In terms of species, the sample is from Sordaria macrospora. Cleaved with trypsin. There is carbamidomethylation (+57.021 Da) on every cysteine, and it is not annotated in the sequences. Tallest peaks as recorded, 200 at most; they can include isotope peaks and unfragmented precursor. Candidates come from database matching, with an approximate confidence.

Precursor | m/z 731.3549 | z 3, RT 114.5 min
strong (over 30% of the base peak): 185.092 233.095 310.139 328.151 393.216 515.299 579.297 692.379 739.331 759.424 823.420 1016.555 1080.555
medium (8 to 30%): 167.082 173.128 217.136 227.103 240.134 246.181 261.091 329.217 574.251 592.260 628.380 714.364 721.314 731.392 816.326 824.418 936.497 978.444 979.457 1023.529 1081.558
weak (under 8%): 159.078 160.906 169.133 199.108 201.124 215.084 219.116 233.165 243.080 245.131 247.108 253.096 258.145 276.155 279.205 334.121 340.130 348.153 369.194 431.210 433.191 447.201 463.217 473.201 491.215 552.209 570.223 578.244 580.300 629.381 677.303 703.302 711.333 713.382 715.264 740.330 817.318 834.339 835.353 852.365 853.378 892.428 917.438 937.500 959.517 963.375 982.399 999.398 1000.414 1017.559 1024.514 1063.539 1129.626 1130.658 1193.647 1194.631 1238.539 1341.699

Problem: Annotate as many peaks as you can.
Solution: 173.128 [internal-SL-CO], 199.108 [internal-PE-CO], 201.124 [internal-SL], 217.136 [internal-LM-CO], 227.103 [internal-PE], 233.095 [a2], 240.134 [internal-LGS-H2O], 243.080 [b2-H2O], 245.131 [internal-LM], 246.181 [y2], 258.145 [internal-LGS], 261.091 [b2], 310.139 [internal-PET-H2O], 328.151 [internal-PET], 329.217 [y3-CH4SO], 334.121 [internal-WM(+15.99)], 340.130 [b3-H2O], 393.216 [y3], 431.210 [internal-MLW], 433.191 [internal-WM(+15.99)V], 491.215 [internal-PETY], 515.299 [y4-CH4SO], 570.223 [b5-H2O], 578.244 [internal-MLWM(+15.99)], 579.297 [y4], 580.300 [y4 isotope], 592.260 [internal-PETYT], 628.380 [y5-CH4SO], 629.381 [y5-CH4SO isotope], 692.379 [y5], 739.331 [internal-PETYTF], 740.330 [internal-PETYTF isotope], 759.424 [y6-CH4SO], 823.420 [y6], 824.418 [y6 isotope], 834.339 [b7-H2O], 936.497 [y7], 937.500 [y7 isotope], 999.398 [b8], 1016.555 [y9-CH4SO], 1017.559 [y9-CH4SO isotope], 1023.529 [y8], 1063.539 [y9-NH3], 1080.555 [y9], 1081.558 [y9 isotope], 1193.647 [y10], 1238.539 [b11-H2O]

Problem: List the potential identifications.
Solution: EMPETYTFLGSLMLWM(+15.99)VK
Match confidence: secure, 99%

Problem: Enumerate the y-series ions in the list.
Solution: y2, y3, y4, y5, y6, y7, y8, y9 and y10.

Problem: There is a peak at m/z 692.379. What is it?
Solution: The peak at m/z 692.379 is the ion y5, which here means the last 5 residues (LWMVK), charge 1+.